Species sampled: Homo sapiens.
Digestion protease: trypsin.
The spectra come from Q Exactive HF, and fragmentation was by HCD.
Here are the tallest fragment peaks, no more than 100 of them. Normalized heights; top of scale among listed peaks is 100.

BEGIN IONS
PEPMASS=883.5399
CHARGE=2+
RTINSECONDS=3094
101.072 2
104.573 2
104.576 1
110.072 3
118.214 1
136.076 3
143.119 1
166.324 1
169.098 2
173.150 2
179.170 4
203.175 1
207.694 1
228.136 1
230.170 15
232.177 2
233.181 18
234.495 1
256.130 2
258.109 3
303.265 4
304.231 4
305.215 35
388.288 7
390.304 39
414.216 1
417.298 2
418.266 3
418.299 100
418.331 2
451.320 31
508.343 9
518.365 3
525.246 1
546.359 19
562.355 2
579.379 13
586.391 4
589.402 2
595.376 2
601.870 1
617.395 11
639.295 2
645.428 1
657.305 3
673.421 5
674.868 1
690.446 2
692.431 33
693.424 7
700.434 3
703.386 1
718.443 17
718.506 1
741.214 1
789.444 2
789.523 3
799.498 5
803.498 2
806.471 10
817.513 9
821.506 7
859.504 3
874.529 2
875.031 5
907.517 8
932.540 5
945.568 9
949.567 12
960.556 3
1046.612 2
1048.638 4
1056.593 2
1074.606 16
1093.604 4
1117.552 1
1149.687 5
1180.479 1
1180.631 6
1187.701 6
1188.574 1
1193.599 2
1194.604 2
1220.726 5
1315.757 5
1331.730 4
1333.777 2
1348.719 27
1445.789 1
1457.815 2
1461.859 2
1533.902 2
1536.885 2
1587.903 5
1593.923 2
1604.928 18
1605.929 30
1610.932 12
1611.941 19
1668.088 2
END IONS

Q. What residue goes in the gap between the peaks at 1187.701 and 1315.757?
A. The gap amounts to 128.056; the matching residue is glutamine (Q) at residue mass 128.059.

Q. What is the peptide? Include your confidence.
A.
* (tmtpro)-LQATVQELQK(tmtpro) - 0.99

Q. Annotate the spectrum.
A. b(1) = 418.299 | a(1) = 390.304 | tag ion = 305.215 | y(1) = 451.320 | b(2) = 546.359 | b(4) = 718.443 | b(7) = 1074.606 | y(2) = 579.379 | y(5) = 949.567 | b(3) = 617.395 | b(6) = 945.568 | b(5) = 817.513 | y(4) = 821.506 | b(8) = 1187.701 | b(9) = 1315.757 | y(8) = 1220.726 | b(5)-H2O = 799.498 | y(5)-NH3 = 932.540 | y(7) = 1149.687 | precursor-NH3²⁺ = 875.031 | y(6) = 1048.638 | b(4)-H2O = 700.434 | internal QE = 258.109 | a(2) = 518.365 | y(2)-NH3 = 562.355 | a(4) = 690.446 | a(3) = 589.402 | precursor-H2O²⁺ = 874.529 | a(7) = 1046.612 | y(4)-H2O = 803.498 | Q immonium = 101.072 | internal VQ = 228.136

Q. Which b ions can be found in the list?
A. b1, b2, b3, b4, b5, b6, b7, b8 and b9.